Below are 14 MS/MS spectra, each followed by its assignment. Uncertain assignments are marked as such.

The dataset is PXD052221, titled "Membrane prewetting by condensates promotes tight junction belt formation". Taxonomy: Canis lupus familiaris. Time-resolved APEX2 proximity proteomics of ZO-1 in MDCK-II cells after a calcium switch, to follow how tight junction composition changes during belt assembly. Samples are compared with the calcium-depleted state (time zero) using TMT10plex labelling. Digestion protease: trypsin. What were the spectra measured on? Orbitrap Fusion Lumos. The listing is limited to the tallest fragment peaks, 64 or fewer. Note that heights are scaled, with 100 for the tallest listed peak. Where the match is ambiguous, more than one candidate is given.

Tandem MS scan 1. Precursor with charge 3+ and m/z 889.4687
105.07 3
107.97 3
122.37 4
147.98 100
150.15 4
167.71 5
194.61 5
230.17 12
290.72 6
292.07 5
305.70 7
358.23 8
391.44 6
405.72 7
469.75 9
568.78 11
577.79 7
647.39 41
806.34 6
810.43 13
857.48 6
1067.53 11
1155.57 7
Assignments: 647.39 -> y4+ | 810.43 -> b5+ | 230.17 -> cleaved tag | 1067.53 -> b7+ | 568.78 -> b8-H2O++ | 469.75 -> b6++ | 358.23 -> b1+ | 405.72 -> b5++ | 577.79 -> b8++
Best candidate: (+229.16)-QLSHDQESVGPPSLDAQPSSK(+229.16) as its M+1 isotope
Confidence: highly likely

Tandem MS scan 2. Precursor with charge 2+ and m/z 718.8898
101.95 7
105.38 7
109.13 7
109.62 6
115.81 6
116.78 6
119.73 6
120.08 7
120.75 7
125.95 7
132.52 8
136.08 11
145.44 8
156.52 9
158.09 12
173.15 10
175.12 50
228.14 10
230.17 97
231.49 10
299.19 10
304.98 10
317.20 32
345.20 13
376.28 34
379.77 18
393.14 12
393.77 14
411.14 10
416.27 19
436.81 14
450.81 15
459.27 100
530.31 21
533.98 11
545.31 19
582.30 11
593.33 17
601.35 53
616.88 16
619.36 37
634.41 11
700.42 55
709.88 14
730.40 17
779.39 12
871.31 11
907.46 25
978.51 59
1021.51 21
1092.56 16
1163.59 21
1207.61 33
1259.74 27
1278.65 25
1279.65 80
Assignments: 459.27 -> y4+ | 230.17 -> cleaved tag | 978.51 -> b7+ | 700.42 -> b5+ | 601.35 -> b4+ | 175.12 -> y1+ | 317.20 -> b1+ | 907.46 -> y8+ | 530.31 -> b3+ | 1021.51 -> y9+ | 1163.59 -> b9+ | 416.27 -> b2+ | 1092.56 -> b8+ | 709.88 -> prec-H2O++ | 158.09 -> y1-NH3+ | 393.14 -> internal YDN | 136.08 -> imm(Y)
Best candidate: (+229.16)-SVNAVYDNAVR
Confidence: almost certain

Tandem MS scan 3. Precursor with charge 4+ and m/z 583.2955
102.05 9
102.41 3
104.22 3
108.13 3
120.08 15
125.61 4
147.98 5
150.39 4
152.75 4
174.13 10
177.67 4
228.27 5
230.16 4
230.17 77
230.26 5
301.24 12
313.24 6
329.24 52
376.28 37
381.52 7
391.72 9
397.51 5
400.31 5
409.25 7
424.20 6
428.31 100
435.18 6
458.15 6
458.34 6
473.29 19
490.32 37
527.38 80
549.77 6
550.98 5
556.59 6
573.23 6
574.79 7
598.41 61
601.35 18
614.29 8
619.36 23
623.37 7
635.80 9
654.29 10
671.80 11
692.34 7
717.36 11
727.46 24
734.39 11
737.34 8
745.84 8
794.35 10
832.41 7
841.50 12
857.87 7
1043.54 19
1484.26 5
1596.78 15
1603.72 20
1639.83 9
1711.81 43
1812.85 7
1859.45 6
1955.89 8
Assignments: 428.31 -> b2+ | 527.38 -> b3+ | 230.17 -> cleaved tag | 598.41 -> b4+ | 329.24 -> b1+ | 1711.81 -> b13+ | 376.28 -> y1+ | 490.32 -> y2+ | 727.46 -> b5+ | 619.36 -> y3+ | 1603.72 -> y11+ | 473.29 -> y2-NH3+ | 601.35 -> y3-H2O+ | 1596.78 -> b12+ | 120.08 -> imm(F) | 841.50 -> b6+ | 301.24 -> a1+ | 717.36 -> y4-NH3+ | 671.80 -> y9++ | 734.39 -> y4+ | 102.05 -> imm(E) | 614.29 -> y8++ | 857.87 -> y12-H2O++ | 400.31 -> a2+
Best candidate: (+229.16)-VVVAENFDEIVNDENK(+229.16), carrying a calcium ion in place of two protons (+37.947 Da) at an undetermined site
Confidence: highly likely

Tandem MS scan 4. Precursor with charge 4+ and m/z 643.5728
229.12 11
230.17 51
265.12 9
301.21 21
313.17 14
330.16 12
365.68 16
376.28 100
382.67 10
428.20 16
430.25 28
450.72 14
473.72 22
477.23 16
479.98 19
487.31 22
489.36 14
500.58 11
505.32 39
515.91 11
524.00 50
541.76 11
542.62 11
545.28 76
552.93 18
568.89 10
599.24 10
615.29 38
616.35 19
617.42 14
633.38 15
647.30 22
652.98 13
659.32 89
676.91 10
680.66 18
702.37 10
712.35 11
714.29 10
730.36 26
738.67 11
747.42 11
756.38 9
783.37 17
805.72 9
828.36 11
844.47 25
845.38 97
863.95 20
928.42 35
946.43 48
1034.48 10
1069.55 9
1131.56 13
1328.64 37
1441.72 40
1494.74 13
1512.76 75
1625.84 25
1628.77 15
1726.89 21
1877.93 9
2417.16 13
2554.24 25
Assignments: 376.28 -> y1+ | 845.38 -> b6+ | 659.32 -> b4+ | 545.28 -> b3+ | 1512.76 -> y11+ | 230.17 -> cleaved tag | 946.43 -> b7+ | 1441.72 -> y10+ | 505.32 -> y2+ | 615.29 -> y8++ | 1328.64 -> y9+ | 928.42 -> b7-H2O+ | 430.25 -> b2+ | 730.36 -> b5+ | 844.47 -> y5+ | 1625.84 -> y12+ | 487.31 -> y2-H2O+ | 301.21 -> b1+ | 1726.89 -> y13+ | 863.95 -> y13++ | 616.35 -> y3-NH3+ | 633.38 -> y3+ | 1494.74 -> y11-H2O+ | 330.16 -> internal DTL | 828.36 -> b6-NH3+ | 541.76 -> y7++ | 712.35 -> b5-H2O+ | 747.42 -> y4+ | 702.37 -> a5+
Best candidate: (+229.16)-AEDNADTLALVFEAPNQEK(+229.16), carrying a calcium ion in place of two protons (+37.947 Da) at an undetermined site
Confidence: highly likely

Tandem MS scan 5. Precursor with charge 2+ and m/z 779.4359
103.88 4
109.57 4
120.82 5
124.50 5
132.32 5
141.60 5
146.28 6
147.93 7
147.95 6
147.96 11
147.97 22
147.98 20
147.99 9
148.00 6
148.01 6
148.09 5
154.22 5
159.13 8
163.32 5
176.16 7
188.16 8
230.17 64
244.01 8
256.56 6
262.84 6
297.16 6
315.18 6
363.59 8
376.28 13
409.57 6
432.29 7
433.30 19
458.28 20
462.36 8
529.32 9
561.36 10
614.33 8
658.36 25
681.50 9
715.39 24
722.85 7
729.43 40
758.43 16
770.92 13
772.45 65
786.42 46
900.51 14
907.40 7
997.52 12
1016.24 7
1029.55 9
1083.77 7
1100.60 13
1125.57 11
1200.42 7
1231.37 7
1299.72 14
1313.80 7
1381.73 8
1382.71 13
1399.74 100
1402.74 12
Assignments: 772.45 -> y5+ | 230.17 -> cleaved tag | 786.42 -> b5+ | 658.36 -> b3+ | 715.39 -> b4+ | 458.28 -> b1+ | 433.30 -> y2+ | 758.43 -> a5+ | 900.51 -> y7+ | 376.28 -> y1+ | 770.92 -> prec-NH3++ | 1100.60 -> y9+ | 997.52 -> b7+ | 1125.57 -> b8+ | 561.36 -> y3+ | 529.32 -> b2+ | 1029.55 -> y8+
Best candidate: (+229.16)-K(+100.02)AEGAPNQGK(+229.16)
Confidence: highly likely

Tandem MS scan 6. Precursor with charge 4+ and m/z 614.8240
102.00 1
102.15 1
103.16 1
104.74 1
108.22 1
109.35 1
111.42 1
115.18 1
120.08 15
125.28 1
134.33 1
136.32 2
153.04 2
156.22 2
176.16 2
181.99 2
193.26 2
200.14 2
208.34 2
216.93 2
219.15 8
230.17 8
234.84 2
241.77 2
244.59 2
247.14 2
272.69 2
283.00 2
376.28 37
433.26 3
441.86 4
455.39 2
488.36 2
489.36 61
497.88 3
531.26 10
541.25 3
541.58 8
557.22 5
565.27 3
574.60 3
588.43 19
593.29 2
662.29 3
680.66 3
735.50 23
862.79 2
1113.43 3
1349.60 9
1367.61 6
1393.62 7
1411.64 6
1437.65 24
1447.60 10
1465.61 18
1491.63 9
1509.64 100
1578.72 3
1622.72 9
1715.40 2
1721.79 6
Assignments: 1509.64 -> b12+ | 489.36 -> y2+ | 376.28 -> y1+ | 735.50 -> y4+ | 588.43 -> y3+ | 120.08 -> imm(F) | 1491.63 -> b12-H2O+ | 1622.72 -> b13+ | 219.15 -> internal VF-CO | 230.17 -> cleaved tag | 1721.79 -> b14+ | 1113.43 -> b8+ | 247.14 -> internal VF
Best candidate: (+229.16)-EGDQTSNNIPADIVFVLK(+229.16) and a calcium ion in place of two protons (+37.947 Da), position not fixed by the fragments
Confidence: about even

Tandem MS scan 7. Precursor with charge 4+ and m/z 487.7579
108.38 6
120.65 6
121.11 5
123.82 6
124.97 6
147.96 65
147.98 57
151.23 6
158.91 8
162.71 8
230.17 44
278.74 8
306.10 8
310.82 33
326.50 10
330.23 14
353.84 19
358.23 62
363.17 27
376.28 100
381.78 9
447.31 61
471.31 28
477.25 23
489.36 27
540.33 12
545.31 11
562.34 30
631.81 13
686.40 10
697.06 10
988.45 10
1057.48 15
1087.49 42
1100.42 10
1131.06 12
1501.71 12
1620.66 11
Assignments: 376.28 -> y1+ | 358.23 -> b1+ | 447.31 -> y2+ | 230.17 -> cleaved tag | 1087.49 -> b7+ | 562.34 -> y3+ | 471.31 -> b2+ | 330.23 -> a1+ | 631.81 -> y9++ | 1501.71 -> b11+ | 540.33 -> b3-H2O+ | 545.31 -> y3-NH3+ | 686.40 -> b4+
Best candidate: (+229.16)-QISQAYEVLSDAK(+229.16) + a calcium ion in place of two protons (+37.947 Da) (site open)
Confidence: highly likely

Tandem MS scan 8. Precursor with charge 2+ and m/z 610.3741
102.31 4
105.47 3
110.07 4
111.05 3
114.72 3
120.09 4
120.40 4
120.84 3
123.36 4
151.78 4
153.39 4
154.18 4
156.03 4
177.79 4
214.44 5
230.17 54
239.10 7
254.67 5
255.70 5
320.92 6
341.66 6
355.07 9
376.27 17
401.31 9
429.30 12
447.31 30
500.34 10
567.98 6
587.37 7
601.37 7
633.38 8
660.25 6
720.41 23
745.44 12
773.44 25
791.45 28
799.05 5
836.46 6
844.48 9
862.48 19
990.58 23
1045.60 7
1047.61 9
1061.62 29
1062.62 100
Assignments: 230.17 -> cleaved tag | 447.31 -> y2+ | 791.45 -> y6+ | 773.44 -> b6+ | 720.41 -> y5+ | 862.48 -> y7+ | 376.27 -> y1+ | 745.44 -> a6+ | 429.30 -> b2+ | 500.34 -> b3+ | 844.48 -> b7+ | 401.31 -> a2+ | 633.38 -> y4+ | 601.37 -> prec-H2O++ | 587.37 -> b4+
Best candidate: K(+229.16)AASGEAK(+229.16)
Confidence: more likely than not
Alternative assignments: (+229.16)-KAASGEAK(+229.16) (less likely)
The fragments leave the site open.

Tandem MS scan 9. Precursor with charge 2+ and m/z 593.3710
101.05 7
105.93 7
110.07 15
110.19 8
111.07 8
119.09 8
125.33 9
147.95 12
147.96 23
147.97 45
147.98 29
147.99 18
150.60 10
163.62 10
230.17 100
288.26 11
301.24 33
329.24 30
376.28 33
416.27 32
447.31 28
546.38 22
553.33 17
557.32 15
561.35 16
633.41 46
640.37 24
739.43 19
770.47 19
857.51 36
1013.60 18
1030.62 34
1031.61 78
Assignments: 230.17 -> cleaved tag | 633.41 -> y4+ | 857.51 -> y6+ | 376.28 -> y1+ | 301.24 -> a1+ | 416.27 -> b2+ | 329.24 -> b1+ | 447.31 -> y2+ | 640.37 -> b4+ | 546.38 -> y3+ | 739.43 -> b5+ | 770.47 -> y5+ | 553.33 -> b3+ | 110.07 -> imm(H)
Best candidate: (+229.16)-VSHSVAK(+229.16)
Confidence: almost certain

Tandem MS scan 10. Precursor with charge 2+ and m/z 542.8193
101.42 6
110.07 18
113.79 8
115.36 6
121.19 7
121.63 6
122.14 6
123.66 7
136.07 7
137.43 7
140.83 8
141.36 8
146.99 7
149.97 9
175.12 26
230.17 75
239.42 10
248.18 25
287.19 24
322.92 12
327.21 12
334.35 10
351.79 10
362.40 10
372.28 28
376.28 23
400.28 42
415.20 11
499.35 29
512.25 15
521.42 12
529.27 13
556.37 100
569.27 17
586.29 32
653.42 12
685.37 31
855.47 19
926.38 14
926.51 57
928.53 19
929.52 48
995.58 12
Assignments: 556.37 -> b4+ | 230.17 -> cleaved tag | 400.28 -> b2+ | 586.29 -> y6+ | 685.37 -> y7+ | 499.35 -> b3+ | 372.28 -> a2+ | 175.12 -> y1+ | 287.19 -> b1+ | 569.27 -> y6-NH3+ | 512.25 -> y5-NH3+ | 529.27 -> y5+ | 653.42 -> b5+ | 415.20 -> y4-NH3+
Best candidate: (+229.16)-GLVGPP(+15.99)GSR
Confidence: more likely than not

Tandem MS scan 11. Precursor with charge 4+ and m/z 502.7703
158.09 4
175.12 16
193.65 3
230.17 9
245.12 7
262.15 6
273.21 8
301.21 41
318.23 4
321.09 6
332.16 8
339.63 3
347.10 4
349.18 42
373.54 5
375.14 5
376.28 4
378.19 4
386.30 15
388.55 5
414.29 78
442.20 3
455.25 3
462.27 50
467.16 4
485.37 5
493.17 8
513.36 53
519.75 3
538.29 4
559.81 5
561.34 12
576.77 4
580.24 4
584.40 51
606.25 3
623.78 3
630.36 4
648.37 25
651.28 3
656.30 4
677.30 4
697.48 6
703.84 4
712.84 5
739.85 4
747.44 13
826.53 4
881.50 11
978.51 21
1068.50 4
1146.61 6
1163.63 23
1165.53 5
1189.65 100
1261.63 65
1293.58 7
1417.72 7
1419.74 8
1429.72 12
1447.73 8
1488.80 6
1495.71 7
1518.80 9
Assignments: 414.29 -> b2+ | 1261.63 -> b10+ | 513.36 -> b3+ | 584.40 -> b4+ | 462.27 -> y4+ | 349.18 -> y3+ | 301.21 -> b1+ | 648.37 -> y6+ | 978.51 -> b7+ | 175.12 -> y1+ | 386.30 -> a2+ | 747.44 -> y7+ | 1429.72 -> b12-H2O+ | 561.34 -> y5+ | 230.17 -> cleaved tag | 1447.73 -> b12+ | 273.21 -> a1+ | 332.16 -> y3-NH3+ | 1419.74 -> a12+ | 1293.58 -> y12-H2O+ | 1495.71 -> y14+ | 245.12 -> y2-NH3+ | 697.48 -> b5+ | 262.15 -> y2+ | 1146.61 -> b9+ | 712.84 -> y13++ | 485.37 -> a3+ | 158.09 -> y1-NH3+ | 703.84 -> y13-H2O++ | 656.30 -> y12++ | 630.36 -> y6-H2O+
Best candidate: (+229.16)-AIVAIENPADVSVISSR plus a calcium ion in place of two protons (+37.947 Da), site not determined
Confidence: highly likely

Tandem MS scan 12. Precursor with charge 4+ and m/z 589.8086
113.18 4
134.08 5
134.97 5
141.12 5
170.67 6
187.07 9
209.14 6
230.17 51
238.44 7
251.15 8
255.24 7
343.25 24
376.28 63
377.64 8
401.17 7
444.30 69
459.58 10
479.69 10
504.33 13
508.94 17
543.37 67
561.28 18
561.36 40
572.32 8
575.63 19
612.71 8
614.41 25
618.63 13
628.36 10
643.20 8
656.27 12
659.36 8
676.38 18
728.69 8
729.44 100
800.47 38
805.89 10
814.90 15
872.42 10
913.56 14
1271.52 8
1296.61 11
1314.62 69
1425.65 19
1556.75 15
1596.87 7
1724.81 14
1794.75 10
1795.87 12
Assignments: 729.44 -> b5+ | 444.30 -> b2+ | 1314.62 -> y9+ | 543.37 -> b3+ | 376.28 -> y1+ | 230.17 -> cleaved tag | 561.36 -> y3+ | 800.47 -> b6+ | 614.41 -> b4+ | 343.25 -> b1+ | 1425.65 -> y10-H2O+ | 676.38 -> y4+ | 1556.75 -> y11+ | 913.56 -> b7+ | 1724.81 -> y13-H2O+ | 504.33 -> y2+ | 1795.87 -> b14+ | 1296.61 -> y9-H2O+ | 805.89 -> y12-NH3++ | 187.07 -> internal AD | 659.36 -> y4-NH3+
Best candidate: (+229.16)-LTVADALEPVQFEDGQK(+229.16), carrying a calcium ion in place of two protons (+37.947 Da) at an undetermined site
Confidence: highly likely

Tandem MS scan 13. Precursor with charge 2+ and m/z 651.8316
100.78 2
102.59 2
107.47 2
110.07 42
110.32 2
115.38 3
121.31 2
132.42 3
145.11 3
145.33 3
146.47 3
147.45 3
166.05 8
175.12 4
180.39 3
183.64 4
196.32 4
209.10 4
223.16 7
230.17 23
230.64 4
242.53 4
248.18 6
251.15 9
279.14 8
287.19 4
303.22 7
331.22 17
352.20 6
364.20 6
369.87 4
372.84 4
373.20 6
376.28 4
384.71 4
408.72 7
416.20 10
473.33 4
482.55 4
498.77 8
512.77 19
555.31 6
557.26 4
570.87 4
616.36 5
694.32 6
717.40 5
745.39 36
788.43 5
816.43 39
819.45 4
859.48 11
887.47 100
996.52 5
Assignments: 887.47 -> b7+ | 110.07 -> imm(H) | 816.43 -> b6+ | 745.39 -> b5+ | 230.17 -> cleaved tag | 512.77 -> b8++ | 331.22 -> b1+ | 859.48 -> a7+ | 416.20 -> y3+ | 251.15 -> internal HI | 166.05 -> y1+ | 279.14 -> y2+ | 223.16 -> internal HI-CO | 303.22 -> a1+ | 352.20 -> y3-CH4SO+ | 788.43 -> a6+ | 616.36 -> b4+ | 717.40 -> a5+ | 209.10 -> internal AH | 557.26 -> internal PSTEAA
Best candidate: (+229.16)-TPSTEAAHIM(+15.99)
Confidence: almost certain

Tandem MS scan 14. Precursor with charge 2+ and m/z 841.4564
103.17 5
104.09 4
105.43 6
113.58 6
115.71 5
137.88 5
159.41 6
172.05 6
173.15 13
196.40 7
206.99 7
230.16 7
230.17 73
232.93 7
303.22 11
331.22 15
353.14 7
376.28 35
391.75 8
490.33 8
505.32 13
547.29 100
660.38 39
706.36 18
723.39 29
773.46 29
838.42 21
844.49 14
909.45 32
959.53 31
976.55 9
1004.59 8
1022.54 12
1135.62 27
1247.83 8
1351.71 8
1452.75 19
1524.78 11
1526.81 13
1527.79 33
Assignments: 547.29 -> b3+ | 230.17 -> cleaved tag | 660.38 -> b4+ | 376.28 -> y1+ | 909.45 -> y5+ | 959.53 -> b7+ | 723.39 -> y3+ | 773.46 -> b5+ | 1135.62 -> y7+ | 838.42 -> y4+ | 706.36 -> y3-NH3+ | 331.22 -> b1+ | 844.49 -> b6+ | 505.32 -> y2+ | 1022.54 -> y6+ | 303.22 -> a1+
Best candidate: (+229.16)-TTDLLADW(+31.99)EK(+229.16)
Confidence: highly likely